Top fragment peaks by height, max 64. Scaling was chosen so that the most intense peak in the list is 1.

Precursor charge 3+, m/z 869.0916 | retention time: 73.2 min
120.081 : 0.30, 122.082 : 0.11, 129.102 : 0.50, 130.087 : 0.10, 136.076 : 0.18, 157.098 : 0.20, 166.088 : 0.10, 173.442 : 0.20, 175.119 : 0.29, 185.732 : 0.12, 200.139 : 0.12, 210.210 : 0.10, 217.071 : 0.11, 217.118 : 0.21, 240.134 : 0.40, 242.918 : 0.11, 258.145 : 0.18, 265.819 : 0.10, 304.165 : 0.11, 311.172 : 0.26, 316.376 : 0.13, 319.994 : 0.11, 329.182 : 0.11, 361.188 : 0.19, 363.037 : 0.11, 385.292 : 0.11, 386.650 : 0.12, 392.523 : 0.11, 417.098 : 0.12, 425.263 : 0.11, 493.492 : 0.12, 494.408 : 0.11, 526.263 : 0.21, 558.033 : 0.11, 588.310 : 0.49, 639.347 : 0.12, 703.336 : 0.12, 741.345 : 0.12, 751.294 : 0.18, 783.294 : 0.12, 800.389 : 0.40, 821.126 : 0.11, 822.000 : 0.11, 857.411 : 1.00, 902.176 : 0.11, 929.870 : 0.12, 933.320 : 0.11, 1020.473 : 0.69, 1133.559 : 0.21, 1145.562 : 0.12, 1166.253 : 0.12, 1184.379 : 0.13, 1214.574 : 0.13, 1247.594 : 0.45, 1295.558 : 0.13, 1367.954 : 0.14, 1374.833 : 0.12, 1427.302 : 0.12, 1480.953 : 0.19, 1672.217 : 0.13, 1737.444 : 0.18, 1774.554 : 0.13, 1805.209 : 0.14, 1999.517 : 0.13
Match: [Carbamyl]-ITAQSIEELC[Carbamidomethyl]AVNLYGPDAQVDR (prob. 0.99)
Molecular formula: C110H177N31O40S
Precursor mass error: +1.5 ppm
Explained intensity: 49%
Bonds covered: 11 of 22
From protein: DNA-dependent protein kinase catalytic subunit (PRKDC, P78527)
Position in protein: 1423-1445
Protein's organism: Homo sapiens
Precursor neutral mass: 2604.253 Da
Order taken from the database: Q4-V12, A19-D22
Peak labels: a1+ (129.102), imm. Y (136.076), b1+ (157.098), y1+ (175.119), b2-H2O+ (240.134), b2+ (258.145), b3-H2O+ (311.172), b3+ (329.182), b5-H2O+ (526.263), y5+ (588.310), b6-H2O+ (639.347), y6+ (703.336), y7+ (800.389), y8+ (857.411), y9+ (1020.473), y10+ (1133.559), y11+ (1247.594)

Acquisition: Derived from Homo sapiens. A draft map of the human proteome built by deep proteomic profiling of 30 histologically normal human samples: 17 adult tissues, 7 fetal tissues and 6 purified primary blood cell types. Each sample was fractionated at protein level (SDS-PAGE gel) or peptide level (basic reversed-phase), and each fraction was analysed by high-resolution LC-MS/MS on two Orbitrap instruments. Recorded for this sample: clinical group: histologically normal; time: adult; material: CD4+ T cells; extract: basic reversed-phase peptide fractionation; method: basic reversed-phase fractionation, LTQ Orbitrap Elite; fraction: 11. The peptides come from proteins digested with trypsin. Acquired with HCD fragmentation.